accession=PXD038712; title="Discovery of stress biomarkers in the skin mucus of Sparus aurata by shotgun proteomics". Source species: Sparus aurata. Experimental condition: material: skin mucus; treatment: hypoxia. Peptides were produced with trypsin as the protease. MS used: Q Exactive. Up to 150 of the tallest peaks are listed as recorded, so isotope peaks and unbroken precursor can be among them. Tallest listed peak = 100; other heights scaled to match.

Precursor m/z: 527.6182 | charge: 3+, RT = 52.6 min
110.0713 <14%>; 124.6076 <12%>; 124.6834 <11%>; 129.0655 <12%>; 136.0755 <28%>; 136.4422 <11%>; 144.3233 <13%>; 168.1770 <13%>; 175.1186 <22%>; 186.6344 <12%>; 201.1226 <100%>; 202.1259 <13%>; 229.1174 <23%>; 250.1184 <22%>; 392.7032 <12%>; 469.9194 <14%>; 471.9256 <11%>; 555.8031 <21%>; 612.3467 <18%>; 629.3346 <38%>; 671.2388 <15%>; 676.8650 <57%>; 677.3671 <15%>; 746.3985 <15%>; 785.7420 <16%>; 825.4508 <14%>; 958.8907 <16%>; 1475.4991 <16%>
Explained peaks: [(175.1186, "y(1)"), (201.1226, "a(2)"), (202.1259, "a(2) isotope"), (229.1174, "b(2)"), (555.8031, "y(10)++"), (612.3467, "y(11)++"), (629.3346, "y(6)"), (676.8650, "y(12)++"), (677.3671, "y(12)++ isotope"), (825.4508, "y(8)")]
Best hit: DLEIERPVPGSNVR
How sure: strong, 90%
Competing matches: nothing close
Error: +0.6 ppm
Explained intensity: 55%
Bond coverage: 6 of 13
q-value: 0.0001
Source protein: N-myc downstream regulated 1a (NDRG1, A0A671Y858)
Precursor neutral mass: 1579.833 Da